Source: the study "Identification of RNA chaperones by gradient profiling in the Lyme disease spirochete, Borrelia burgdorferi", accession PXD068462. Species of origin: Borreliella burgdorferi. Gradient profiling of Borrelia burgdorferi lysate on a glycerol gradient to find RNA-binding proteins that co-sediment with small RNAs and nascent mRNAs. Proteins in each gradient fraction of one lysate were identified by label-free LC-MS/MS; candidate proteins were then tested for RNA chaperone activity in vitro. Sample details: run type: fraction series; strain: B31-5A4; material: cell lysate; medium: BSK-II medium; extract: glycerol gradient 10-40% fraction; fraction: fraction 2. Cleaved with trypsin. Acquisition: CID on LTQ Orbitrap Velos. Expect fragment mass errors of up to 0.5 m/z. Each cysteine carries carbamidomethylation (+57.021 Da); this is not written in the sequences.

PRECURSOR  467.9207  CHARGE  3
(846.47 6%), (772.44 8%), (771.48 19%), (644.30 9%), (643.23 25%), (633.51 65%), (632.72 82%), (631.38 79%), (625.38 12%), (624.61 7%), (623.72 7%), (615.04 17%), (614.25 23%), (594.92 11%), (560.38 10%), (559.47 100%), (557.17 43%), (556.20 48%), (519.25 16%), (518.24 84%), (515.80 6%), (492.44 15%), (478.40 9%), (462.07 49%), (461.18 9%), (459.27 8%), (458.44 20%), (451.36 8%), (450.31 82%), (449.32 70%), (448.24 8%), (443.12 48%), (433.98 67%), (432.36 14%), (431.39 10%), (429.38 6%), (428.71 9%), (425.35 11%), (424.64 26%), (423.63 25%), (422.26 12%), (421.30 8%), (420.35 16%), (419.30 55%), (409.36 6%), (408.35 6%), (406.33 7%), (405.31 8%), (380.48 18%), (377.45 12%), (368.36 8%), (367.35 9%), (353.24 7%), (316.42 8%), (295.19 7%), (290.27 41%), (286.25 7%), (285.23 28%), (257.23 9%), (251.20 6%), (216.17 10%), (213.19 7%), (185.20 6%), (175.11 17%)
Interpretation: HFSAISKLVEDR
ID confidence: 99%
Could also be: n/a
Modifications: none
Chemical formula: C62H100N18O19
Calculated mass: 1400.7412 Da
Precursor mass error: -0.7 ppm
Share of listed intensity explained: 61%
Protein: KTSC domain-containing protein (BbuZS7_0551, A0A0H3C1V9)
Location: 44-55
Protein's organism: Borreliella burgdorferi
Precursor neutral mass: 1400.740 Da
Residues the ladder does not order: A4-I5
Annotation: 175.11 = y1, 257.23 = a2, 285.23 = b2, 290.27 = y2, 316.42 = y5 2+, 377.45 = b7-H2O 2+, 380.48 = y6 2+, 419.30 = y3, 420.35 = y3 13C, 423.63 = y7 2+, 433.98 = b8-H2O 2+, 443.12 = b4 or b8 2+, 462.07 = prec-H2O 3+, 492.44 = b9 2+, 515.80 = y9 2+, 518.24 = y4, 519.25 = y4 13C, 556.20 = b5, 559.47 = y10 2+, 614.25 = b11 2+ or y5-NH3, 631.38 = y5, 632.72 = y11 2+, 643.23 = b6, 644.30 = b6 13C, 771.48 = b7, 772.44 = b7 13C, 846.47 = y7